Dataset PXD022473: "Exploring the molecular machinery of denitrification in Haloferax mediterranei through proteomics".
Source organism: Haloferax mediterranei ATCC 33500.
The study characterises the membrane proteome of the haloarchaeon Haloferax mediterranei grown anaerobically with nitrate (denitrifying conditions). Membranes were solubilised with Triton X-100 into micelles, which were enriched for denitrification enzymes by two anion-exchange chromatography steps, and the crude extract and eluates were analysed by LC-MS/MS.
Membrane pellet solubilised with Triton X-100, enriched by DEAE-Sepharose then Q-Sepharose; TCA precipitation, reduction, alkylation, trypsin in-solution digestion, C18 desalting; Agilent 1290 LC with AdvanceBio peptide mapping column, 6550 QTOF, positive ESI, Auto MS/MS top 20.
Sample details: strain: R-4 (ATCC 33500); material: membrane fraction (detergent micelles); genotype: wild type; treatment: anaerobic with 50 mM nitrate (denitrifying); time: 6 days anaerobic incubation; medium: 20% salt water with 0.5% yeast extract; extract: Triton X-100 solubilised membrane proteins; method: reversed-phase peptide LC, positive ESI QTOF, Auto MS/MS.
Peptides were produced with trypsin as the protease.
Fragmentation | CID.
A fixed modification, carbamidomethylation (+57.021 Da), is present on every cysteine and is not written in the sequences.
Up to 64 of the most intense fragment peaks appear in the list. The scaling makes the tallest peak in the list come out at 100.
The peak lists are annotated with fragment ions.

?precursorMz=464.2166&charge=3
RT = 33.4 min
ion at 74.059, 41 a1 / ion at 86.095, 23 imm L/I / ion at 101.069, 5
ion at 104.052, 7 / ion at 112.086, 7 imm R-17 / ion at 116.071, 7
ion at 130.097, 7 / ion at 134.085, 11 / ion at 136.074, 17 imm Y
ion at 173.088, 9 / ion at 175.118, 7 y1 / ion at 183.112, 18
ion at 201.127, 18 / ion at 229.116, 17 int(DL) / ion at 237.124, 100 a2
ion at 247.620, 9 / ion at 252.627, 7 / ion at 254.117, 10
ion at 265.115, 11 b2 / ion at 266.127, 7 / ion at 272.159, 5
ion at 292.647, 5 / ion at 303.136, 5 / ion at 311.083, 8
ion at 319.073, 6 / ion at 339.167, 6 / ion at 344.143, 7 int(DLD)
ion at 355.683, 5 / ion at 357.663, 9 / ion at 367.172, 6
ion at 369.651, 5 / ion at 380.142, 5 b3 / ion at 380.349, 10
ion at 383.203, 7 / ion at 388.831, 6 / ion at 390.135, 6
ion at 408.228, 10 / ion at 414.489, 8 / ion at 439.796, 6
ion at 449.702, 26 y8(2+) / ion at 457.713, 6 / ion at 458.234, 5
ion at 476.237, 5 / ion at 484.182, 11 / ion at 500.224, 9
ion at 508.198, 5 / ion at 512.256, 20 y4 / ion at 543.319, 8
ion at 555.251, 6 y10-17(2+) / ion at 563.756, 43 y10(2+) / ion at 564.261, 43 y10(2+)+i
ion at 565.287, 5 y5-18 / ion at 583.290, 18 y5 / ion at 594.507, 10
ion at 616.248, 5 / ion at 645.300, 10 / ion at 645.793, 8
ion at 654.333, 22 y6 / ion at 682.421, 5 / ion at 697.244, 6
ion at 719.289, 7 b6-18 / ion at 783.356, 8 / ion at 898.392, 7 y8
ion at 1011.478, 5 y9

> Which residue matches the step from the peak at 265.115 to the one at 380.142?
With a residue mass of 115.027, aspartate (D) matches the gap of 115.027.

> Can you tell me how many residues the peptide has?
12 residues long.

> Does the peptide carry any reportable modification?
No, nothing to report.

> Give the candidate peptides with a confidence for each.
TYDLDEAAEAHR [confident, 99%]

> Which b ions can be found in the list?
b2 and b3.

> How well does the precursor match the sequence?
Theoretical m/z 464.2126; mass error +8.5 ppm.